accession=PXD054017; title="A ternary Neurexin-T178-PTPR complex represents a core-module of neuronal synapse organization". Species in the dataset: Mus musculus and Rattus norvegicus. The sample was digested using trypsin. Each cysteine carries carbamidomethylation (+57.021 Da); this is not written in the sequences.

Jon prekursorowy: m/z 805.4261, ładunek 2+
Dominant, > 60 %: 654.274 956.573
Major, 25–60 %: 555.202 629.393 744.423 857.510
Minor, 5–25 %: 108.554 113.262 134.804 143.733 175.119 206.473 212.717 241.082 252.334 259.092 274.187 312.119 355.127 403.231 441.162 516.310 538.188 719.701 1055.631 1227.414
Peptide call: [Gln->pyro-Glu]-QAEENVVIDILEVR [confident]
Precursor mass error: +1.1 ppm | Matched intensity: 81% | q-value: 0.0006 | Precursor neutral mass: 1608.838 Da
What each peak is:
m/z 175.119: y1
m/z 241.082: int. EE-18
m/z 259.092: int. EE
m/z 274.187: y2
m/z 312.119: b3
m/z 403.231: y3
m/z 441.162: b4
m/z 516.310: y4
m/z 555.202: b5
m/z 629.393: y5
m/z 654.274: b6
m/z 744.423: y6
m/z 857.510: y7
m/z 956.573: y8
m/z 1055.631: y9